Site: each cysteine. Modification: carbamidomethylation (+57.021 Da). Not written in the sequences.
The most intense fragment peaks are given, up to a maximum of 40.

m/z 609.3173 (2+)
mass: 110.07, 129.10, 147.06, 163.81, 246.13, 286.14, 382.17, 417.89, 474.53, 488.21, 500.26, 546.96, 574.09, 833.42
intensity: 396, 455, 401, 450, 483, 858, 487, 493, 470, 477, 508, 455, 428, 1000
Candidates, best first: {"GDIVGYIGNPGR": 0.90}
Modified residues: none | Elemental formula: C53H84N16O17 | Error: +0.0 ppm | Intensity explained: 32% | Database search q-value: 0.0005 | Protein match: Lysine--tRNA ligase (H312_01264, A0A059F2Q1) | Taxon: Anncaliia algerae
Peak assignments:
b3: 286.14
y5: 500.26
y8: 833.42

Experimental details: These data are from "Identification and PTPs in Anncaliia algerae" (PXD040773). This one is from Anncaliia algerae. The study sought new polar tube proteins of the microsporidian Anncaliia algerae. Polar tubes were purified from germinated spores, and their proteins were extracted in three ways (total extract, SDS extract, and sequential SDS then DTT extract) and identified by LC-MS/MS. Conditions of this sample: material: purified polar tubes from germinated spores; extract: sequential extract: 2.5% SDS, then 2.5% SDS with 100 mM DTT. Enzyme used for proteolysis: trypsin. Instrument = Q Exactive HF; fragmentation = HCD.